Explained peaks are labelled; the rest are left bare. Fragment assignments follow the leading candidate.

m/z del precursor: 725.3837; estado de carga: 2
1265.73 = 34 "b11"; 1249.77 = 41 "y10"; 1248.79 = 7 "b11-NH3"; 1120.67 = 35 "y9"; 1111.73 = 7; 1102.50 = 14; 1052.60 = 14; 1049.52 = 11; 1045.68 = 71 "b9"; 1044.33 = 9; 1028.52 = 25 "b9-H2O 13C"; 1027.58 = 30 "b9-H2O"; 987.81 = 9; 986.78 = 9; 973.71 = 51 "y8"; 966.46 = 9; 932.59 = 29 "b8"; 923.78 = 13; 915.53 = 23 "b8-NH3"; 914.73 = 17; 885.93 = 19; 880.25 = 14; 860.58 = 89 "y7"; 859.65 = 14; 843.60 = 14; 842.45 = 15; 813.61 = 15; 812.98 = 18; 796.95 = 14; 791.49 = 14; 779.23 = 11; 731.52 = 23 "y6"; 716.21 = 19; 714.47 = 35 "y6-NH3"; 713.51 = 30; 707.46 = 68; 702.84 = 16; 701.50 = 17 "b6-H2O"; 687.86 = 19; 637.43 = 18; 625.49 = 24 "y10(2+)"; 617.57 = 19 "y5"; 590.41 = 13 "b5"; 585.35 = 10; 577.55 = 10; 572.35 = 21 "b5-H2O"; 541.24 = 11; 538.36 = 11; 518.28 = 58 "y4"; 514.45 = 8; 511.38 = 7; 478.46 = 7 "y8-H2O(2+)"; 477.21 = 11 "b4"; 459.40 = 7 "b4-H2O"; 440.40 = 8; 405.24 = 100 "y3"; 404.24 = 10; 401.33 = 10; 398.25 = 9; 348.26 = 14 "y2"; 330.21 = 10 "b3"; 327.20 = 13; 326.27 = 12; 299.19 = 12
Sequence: TVEFLENVLGYR(+10), 0.99
Theoretical neutral mass: 1448.7539 Da | Mass error: -0.7 ppm | Bond coverage: 10 of 11 | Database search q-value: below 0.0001 | Organism: Staphylococcus aureus | Precursor neutral mass: 1448.753 Da | Residues the ladder does not order: T1-V2

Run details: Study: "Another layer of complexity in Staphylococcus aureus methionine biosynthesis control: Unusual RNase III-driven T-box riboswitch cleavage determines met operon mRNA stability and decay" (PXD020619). Organism of origin: Staphylococcus aureus subsp. aureus str. Newman. Digestion of the proteins employed trypsin. Expect fragment mass errors of up to 0.5 m/z.